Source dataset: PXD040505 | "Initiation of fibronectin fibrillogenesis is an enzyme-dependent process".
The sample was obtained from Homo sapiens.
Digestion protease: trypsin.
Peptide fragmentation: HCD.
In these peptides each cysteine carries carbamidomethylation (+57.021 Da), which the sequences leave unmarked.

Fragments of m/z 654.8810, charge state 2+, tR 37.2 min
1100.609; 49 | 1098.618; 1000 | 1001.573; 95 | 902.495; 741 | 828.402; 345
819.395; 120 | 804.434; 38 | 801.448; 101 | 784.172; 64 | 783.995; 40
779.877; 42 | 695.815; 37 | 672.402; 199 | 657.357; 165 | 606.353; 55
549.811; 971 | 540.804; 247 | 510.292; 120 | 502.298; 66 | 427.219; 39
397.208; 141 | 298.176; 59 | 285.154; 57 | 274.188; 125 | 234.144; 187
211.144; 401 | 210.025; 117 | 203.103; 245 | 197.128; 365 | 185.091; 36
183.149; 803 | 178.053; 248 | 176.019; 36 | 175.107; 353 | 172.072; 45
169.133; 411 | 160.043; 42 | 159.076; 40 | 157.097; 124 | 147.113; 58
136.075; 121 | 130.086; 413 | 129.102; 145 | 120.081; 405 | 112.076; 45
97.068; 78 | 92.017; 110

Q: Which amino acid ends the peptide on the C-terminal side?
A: Arginine, symbol R.

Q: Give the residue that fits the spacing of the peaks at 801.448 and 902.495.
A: The gap equals 101.047 and corresponds to threonine (T), which has a residue mass of 101.048.

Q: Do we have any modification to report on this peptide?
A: No, none to report.

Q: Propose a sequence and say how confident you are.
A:
1. PLPVTEGLVEVR: 99%

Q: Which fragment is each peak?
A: 1098.62 (y10); 549.81 (y10 2+); 183.15 (a2); 902.50 (y8); 169.13 (int PV-CO); 211.14 (b2); 197.13 (int PV); 540.80 (y10-H2O 2+); 672.40 (y6); 274.19 (y2); 801.45 (y7); 502.30 (y4); 298.18 (int PVT); 606.35 (y11 2+); 427.22 (int PVTE)

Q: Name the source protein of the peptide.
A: Lysyl oxidase homolog 3 (LOXL3, P58215), residues 181 to 192.

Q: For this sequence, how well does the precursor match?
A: The m/z should be 654.8797 in theory, so the error is +1.9 ppm.

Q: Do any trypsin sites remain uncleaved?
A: None present.